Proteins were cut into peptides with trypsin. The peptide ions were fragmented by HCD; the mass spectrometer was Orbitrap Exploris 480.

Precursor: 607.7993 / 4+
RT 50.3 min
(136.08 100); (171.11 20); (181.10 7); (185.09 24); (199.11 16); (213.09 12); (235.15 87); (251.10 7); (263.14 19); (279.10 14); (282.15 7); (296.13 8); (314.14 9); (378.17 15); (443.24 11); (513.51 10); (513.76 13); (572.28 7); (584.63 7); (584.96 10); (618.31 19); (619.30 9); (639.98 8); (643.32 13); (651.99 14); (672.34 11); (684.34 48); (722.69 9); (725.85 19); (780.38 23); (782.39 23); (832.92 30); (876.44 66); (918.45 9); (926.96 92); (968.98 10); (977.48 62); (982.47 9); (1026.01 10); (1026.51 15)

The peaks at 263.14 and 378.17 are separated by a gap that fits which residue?
The gap comes to 115.03. The residue that fits is aspartate (D), residue mass 115.03.

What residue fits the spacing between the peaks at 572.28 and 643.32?
The two peaks differ by 71.04; this matches alanine (A), residue mass 71.04.

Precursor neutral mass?
(m/z − 1.00728) × 4 = 2427.168 Da.

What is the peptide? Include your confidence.
VYDPTTSTLNVRWDHAEGNPR, 0.99

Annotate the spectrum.
136.08  immonium Y
171.11  int. PT-CO
181.10  int. PT-H2O
185.09  int. DP-CO
199.11  int. PT
213.09  int. DP
235.15  a2
251.10  int. YD-CO
263.14  b2
279.10  int. YD
296.13  int. DPT-H2O
314.14  int. DPT
378.17  b3
443.24  y4
513.51  y18++++
513.76  y18++++ isotope
572.28  y5
584.63  y15+++
584.96  y15+++ isotope
618.31  y16+++
619.30  y10++
643.32  y6
651.99  y17+++
684.34  y18+++
722.69  y19+++
725.85  y12++
780.38  y7
782.39  y13++
832.92  y14++
876.44  y15++
918.45  y16-NH3++
926.96  y16++
968.98  y17-NH3++
977.48  y17++
1026.01  y18++
1026.51  y18++ isotope